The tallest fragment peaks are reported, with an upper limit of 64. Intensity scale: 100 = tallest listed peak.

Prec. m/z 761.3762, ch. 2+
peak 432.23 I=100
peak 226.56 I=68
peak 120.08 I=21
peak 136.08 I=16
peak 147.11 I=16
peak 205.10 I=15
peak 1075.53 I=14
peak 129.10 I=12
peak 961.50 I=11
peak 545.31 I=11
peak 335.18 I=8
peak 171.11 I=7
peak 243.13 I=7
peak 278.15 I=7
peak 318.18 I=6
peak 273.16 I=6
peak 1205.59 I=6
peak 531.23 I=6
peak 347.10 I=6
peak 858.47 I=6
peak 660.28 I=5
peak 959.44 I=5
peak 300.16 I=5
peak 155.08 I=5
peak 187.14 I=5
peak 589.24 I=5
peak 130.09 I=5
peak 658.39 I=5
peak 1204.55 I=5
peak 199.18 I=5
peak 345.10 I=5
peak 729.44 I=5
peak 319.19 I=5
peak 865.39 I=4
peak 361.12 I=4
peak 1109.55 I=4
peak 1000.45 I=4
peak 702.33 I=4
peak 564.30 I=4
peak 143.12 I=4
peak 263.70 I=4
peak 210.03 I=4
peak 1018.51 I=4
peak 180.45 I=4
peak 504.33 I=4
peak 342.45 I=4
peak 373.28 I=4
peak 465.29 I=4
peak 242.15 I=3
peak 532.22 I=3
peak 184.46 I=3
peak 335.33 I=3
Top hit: FGLEGC(cam)EALIPGMK
Confidence: 99%
Mods: carbamidomethylation on C6 | Theoretical neutral mass: 1520.7367 Da | Backbone bonds with an ion: 12 of 13 | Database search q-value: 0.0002 | Order not fixed by the main ion series: F1-G2
Interpreted peaks: y4 432.23; immonium F 120.08; y1 147.11; b2 205.10; y10 1075.53; y1-18 129.10; y5 545.31; y3 335.18; internal GL 171.11; internal LE 243.13; y2 278.15; b3 318.18; internal EGC(cam) 347.10; y8 858.47; b9-18 959.44; internal GLE 300.16; internal PG 155.08; y1-17 130.09; y6 658.39; y11 1204.55; y7 729.44; internal C(cam)EA 361.12; internal GL-28 143.12; y9 1018.51

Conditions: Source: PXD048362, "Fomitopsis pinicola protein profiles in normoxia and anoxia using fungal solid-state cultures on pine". The specimen is from Fomitopsis pinicola. Cleaved with trypsin. Instrument of acquisition: Orbitrap Exploris 480.